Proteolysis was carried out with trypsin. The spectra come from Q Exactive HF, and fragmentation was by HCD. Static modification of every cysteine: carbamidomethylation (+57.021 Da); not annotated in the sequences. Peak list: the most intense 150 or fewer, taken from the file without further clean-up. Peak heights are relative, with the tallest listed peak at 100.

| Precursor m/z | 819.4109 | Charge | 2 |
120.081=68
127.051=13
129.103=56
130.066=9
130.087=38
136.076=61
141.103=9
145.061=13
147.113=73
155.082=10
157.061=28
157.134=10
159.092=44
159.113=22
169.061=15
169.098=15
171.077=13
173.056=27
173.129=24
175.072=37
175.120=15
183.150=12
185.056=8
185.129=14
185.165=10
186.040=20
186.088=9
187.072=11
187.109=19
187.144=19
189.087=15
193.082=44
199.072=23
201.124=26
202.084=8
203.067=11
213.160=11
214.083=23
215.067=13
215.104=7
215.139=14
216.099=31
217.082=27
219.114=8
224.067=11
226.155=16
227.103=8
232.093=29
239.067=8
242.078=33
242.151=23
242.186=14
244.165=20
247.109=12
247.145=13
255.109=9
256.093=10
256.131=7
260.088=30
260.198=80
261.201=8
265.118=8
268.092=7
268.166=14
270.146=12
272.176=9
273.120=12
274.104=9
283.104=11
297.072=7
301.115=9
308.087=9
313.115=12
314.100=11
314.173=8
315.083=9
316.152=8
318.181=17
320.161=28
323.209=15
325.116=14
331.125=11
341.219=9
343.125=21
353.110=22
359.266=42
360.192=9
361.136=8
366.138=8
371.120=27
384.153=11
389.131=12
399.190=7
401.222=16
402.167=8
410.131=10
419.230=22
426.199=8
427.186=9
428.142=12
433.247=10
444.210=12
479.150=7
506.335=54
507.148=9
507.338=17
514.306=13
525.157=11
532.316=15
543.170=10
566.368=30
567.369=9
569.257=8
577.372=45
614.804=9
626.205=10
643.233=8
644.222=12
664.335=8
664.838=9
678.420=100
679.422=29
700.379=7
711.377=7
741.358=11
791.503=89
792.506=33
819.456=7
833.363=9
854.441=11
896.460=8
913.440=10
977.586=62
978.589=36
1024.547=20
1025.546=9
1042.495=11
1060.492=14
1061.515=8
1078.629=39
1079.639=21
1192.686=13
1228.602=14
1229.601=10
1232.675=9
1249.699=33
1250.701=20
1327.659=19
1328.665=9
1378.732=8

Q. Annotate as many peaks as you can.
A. 147.113 y1, 260.198 y2, 359.266 y3, 506.335 y4, 577.372 y5, 678.420 y6, 791.503 y7, 977.586 y8, 1078.629 y9, 1192.686 y10, 1249.699 y11, 1378.732 y12, 173.056 b2, 260.088 b3, 389.131 b4, 129.103 y1-H2O, 130.087 y1-NH3, 242.186 y2-H2O, 1232.675 y11-NH3, 242.078 b3-H2O, 371.120 b4-H2O, 428.142 b5-H2O, 543.170 b6-NH3, 643.233 b7-H2O, 644.222 b7-NH3, 145.061 a2, 232.093 a3, 361.136 a4, 169.061 int EG-H2O, 175.072 int N[Deamidated]S-CO, 185.056 int N[Deamidated]S-H2O, 185.165 int VL-CO, 187.072 int EG, 187.144 int LT-CO, 189.087 int SE-CO, 199.072 int SE-H2O, 203.067 int N[Deamidated]S, 213.160 int VL, 215.139 int LT, 216.099 int NT, 217.082 int SE, 219.114 int AF, 247.145 int FV, 255.109 int GNT-H2O, 256.093 int SEG-H2O, 273.120 int GNT, 274.104 int SEG, 283.104 int EGN-H2O, 301.115 int EGN, 318.181 int AFV, 320.161 int TAF, 401.222 int TWL, 419.230 int TAFV, 433.247 int LTAF, 120.081 imm F, 159.092 imm W, 261.201 y2 isotope, 507.338 y4 isotope, 679.422 y6 isotope, 792.506 y7 isotope, 978.589 y8 isotope, 1079.639 y9 isotope, 1250.701 y11 isotope

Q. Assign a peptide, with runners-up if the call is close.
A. GN[Deamidated]SEGNTWLTAFVLK (near certain, 98%)

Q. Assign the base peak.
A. m/z 678.420 is assigned as y6, that is, the last 6 residues (TAFVLK), charge 1+.